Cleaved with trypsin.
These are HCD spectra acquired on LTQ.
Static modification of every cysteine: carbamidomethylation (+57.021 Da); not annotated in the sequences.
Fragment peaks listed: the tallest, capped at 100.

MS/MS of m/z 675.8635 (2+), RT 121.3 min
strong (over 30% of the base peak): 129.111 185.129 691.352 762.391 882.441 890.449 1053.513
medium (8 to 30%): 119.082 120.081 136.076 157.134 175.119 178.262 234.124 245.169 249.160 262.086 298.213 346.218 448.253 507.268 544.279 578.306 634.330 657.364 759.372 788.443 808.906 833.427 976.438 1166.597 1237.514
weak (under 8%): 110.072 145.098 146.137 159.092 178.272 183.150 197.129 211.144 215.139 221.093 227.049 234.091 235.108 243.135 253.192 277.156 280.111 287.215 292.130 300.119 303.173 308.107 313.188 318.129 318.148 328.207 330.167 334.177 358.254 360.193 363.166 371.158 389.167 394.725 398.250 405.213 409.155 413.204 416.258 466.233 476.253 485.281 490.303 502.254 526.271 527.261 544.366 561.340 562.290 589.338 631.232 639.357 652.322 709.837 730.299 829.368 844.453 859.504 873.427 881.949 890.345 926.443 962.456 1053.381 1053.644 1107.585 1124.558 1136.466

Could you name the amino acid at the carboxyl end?
R (arginine).

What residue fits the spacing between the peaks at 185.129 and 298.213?
That is a gap of 113.084, so it matches leucine or isoleucine (L/I) (residue mass 113.084).

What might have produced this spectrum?
ALLYGAAGWTATR 0.99

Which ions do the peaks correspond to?
ion	m/z
immonium Y	136.076
a2	157.134
immonium W	159.092
y1	175.119
b2	185.129
int(YG)	221.093
int(LY-CO)	249.160
int(LY)	277.156
int(YGA)	292.130
b3	298.213
int(LYG)	334.177
int(YGAA)	363.166
int(LYGA)	405.213
y4	448.253
y10(2+)	527.261
a6	561.340
b6	589.338
y5	634.330
y6	691.352
y7	762.391
y8	833.427
y9-NH3	873.427
y9	890.449
y10	1053.513
y11	1166.597

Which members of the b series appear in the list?
b2, b3 and b6.